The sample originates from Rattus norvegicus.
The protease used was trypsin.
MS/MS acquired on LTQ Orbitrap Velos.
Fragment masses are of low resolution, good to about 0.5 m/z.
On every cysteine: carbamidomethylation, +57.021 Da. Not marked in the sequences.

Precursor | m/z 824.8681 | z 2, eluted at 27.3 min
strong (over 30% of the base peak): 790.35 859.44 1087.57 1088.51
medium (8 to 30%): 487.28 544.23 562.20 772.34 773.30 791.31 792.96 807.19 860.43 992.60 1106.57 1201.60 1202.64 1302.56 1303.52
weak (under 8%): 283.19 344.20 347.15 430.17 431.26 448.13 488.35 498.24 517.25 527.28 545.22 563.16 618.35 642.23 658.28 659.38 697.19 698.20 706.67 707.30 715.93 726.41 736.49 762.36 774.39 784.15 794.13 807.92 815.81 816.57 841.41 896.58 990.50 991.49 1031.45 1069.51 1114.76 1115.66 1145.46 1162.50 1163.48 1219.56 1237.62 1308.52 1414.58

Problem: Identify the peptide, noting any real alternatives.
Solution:
#1 M(ox)AQTNPMPGSMGPWK (secure, 99%)

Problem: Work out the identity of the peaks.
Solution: 347.15 is b3; 448.13 is b4; 487.28 is y4; 488.35 is y4 M+1; 544.23 is b5-H2O; 562.20 is b5; 563.16 is b5 M+1; 618.35 is y5; 642.23 is b6-NH3; 659.38 is b6; 715.93 is y13²⁺; 772.34 is b7-H2O; 773.30 is b7-NH3; 774.39 is b7-NH3 M+1; 790.35 is b7; 791.31 is b7 M+1; 841.41 is y8-H2O; 859.44 is y8; 860.43 is y8 M+1; 990.50 is y9; 991.49 is y9 M+1; 1031.45 is b10; 1069.51 is y10-H2O; 1087.57 is y10; 1088.51 is y10 M+1; 1145.46 is b11-NH3; 1162.50 is b11; 1163.48 is b11 M+1; 1201.60 is y11; 1202.64 is y11 M+1; 1219.56 is b12; 1302.56 is y12; 1303.52 is y12 M+1

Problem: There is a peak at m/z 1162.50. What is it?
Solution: m/z 1162.50 is assigned as b11, that is, the first 11 residues (MAQTNPMPGSM), charge 1+.